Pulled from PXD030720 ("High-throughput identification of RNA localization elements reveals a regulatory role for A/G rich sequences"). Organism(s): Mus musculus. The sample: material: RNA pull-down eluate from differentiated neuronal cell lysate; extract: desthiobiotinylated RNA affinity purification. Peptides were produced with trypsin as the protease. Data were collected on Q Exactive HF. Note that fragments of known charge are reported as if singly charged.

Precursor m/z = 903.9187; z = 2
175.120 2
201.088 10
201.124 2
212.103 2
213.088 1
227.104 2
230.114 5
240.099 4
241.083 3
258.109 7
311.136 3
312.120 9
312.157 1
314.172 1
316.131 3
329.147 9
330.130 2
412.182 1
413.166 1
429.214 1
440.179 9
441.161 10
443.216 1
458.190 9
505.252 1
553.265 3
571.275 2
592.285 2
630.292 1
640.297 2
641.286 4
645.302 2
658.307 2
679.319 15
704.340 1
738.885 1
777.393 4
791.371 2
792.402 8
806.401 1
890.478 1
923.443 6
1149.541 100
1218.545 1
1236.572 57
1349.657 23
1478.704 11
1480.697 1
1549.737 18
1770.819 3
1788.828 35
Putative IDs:
#1 QEAELSPEMISSGSWR | 0.99
Modifications: none
Elemental formula: C76H119N21O28S
Calculated monoisotopic mass: 1805.8254 Da
Precursor mass error: -1.4 ppm
Matched intensity: 84%
Bond coverage: 11 of 15
Organism: Mus musculus
Neutral mass: 1805.823 Da
Fragment assignments:
mz,ion
175.120,y1
201.088,int(EA)
201.124,int(LS)
227.104,int(PE)
230.114,a2
240.099,b2-18
241.083,b2-17
258.109,b2
311.136,b3-18
312.120,b3-17
314.172,int(AEL)
329.147,b3
330.130,int(EAE)
440.179,b4-18
441.161,b4-17
443.216,int(EAEL)
458.190,b4
505.252,y4
553.265,b5-18
571.275,b5
592.285,y5
640.297,b6-18
641.286,b6-17
658.307,b6
679.319,y6
792.402,y7
923.443,y8
1149.541,y10
1236.572,y11
1349.657,y12
1478.704,y13
1549.737,y14